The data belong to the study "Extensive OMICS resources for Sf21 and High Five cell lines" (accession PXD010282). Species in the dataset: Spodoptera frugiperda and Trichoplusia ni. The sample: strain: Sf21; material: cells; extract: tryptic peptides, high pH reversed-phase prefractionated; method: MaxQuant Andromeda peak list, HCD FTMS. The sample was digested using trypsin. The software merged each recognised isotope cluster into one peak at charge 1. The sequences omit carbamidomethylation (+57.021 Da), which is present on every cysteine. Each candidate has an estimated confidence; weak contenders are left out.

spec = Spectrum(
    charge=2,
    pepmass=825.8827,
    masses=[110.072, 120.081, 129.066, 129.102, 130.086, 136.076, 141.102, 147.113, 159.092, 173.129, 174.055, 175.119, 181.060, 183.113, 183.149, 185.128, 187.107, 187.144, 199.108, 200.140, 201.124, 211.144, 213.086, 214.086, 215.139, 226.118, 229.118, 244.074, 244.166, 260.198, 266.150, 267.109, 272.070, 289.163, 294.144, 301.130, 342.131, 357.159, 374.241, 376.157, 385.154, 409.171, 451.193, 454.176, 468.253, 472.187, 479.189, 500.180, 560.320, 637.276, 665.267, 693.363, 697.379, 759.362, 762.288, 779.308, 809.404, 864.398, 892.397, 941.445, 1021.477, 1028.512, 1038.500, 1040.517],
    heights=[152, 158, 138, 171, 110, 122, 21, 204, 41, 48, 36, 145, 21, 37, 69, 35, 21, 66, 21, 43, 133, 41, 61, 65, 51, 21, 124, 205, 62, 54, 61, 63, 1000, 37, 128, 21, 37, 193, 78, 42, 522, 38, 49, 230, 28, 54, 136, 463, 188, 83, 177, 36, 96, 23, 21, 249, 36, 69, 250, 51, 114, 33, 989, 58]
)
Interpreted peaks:
* 110.072 = immonium H
* 129.102 = y1-H2O
* 130.086 = y1-NH3
* 147.113 = y1
* 159.092 = immonium W
* 183.149 = int IP-CO
* 201.124 = int LD-CO
* 211.144 = int IP
* 213.086 = int PD
* 229.118 = int LD
* 244.074 = a2
* 260.198 = y2
* 267.109 = int EH
* 272.070 = b2
* 301.130 = int WN
* 342.131 = int PDE
* 357.159 = a3
* 374.241 = y3
* 385.154 = b3
* 472.187 = a4
* 479.189 = int PDEH
* 500.180 = b4
* 560.320 = y4
* 665.267 = int PDEHW
* 697.379 = y5
* 779.308 = int PDEHWN
* 941.445 = y7
* 1021.477 = y8-NH3
* 1038.500 = y8
Matches:
- [-17.0265]-QCLDIPDEHWNIK (0.99)
Molecular formula: C73H107N19O23S
Theoretical neutral mass: 1649.7508 Da
Order not shown by the fragments: Q1-C2, D7-E8